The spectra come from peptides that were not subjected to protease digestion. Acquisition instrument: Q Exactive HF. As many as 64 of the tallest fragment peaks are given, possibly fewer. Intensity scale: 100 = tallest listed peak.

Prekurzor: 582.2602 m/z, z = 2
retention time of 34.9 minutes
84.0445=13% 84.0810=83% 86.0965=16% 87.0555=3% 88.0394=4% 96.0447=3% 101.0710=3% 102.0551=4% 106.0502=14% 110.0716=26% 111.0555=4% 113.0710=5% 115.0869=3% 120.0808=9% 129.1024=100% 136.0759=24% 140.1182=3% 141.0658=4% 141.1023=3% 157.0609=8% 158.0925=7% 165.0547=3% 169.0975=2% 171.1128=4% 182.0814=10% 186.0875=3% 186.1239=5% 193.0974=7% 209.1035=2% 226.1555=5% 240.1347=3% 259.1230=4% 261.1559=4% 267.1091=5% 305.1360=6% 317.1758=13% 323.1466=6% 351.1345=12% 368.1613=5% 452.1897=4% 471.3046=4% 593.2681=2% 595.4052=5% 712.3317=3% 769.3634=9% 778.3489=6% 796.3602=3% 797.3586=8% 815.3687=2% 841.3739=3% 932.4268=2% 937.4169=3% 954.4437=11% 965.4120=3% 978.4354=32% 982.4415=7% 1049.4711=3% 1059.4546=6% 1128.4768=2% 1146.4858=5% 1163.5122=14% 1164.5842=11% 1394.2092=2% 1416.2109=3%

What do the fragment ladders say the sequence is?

The precursor at m/z 582.2602 with charge 2+ has a neutral mass of 1162.506 Da.

y series, C-terminal end first, starting from the mass of water plus a proton (19.018):
y1 182.0814: +163.0636 = Y
y2 368.1613: +186.0799 = W
y? 712.3317: +344.1704 = an unread stretch
y? 841.3739: +129.0422 = E
y? 978.4354: +137.0615 = H
y? 1049.4711: +71.0357 = A
From the end of the y ladder to the whole peptide (MH+): 114.04 = N

b ladder (N-terminus first), start = proton (1.007):
b2 186.0875: +185.0802 = tentatively A + N, or G + Q, order unknown
b3 323.1466: +137.0591 = H
b4 452.1897: +129.0431 = E
b? 796.3602: +344.1705 = an unread stretch
b? 982.4415: +186.0813 = W
Final b -> MH+ less water: 163.06 = Y

What the steps support is NAHE{344.1705}WY; they leave the rest open.

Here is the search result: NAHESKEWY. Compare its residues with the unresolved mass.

344.1705 = SKE (calculated 344.170)
Whole peptide: calculated 1162.504 Da, measured 1162.506.

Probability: 0.99
Assignments: 84.0445 is immonium E-H2O, 84.0810 is immonium K-NH3, 87.0555 is a1+, 102.0551 is immonium E, 110.0716 is immonium H, 136.0759 is immonium Y, 158.0925 is a2+, 182.0814 is y1+, 186.0875 is b2+, 305.1360 is b3-H2O+, 323.1466 is b3+, 368.1613 is y2+, 452.1897 is b4+, 712.3317 is y5+, 778.3489 is b7-H2O+, 796.3602 is b7+, 841.3739 is y6+, 954.4437 is a8+, 965.4120 is b8-NH3+, 978.4354 is y7+, 982.4415 is b8+, 1049.4711 is y8+, 1163.5122 is precursor+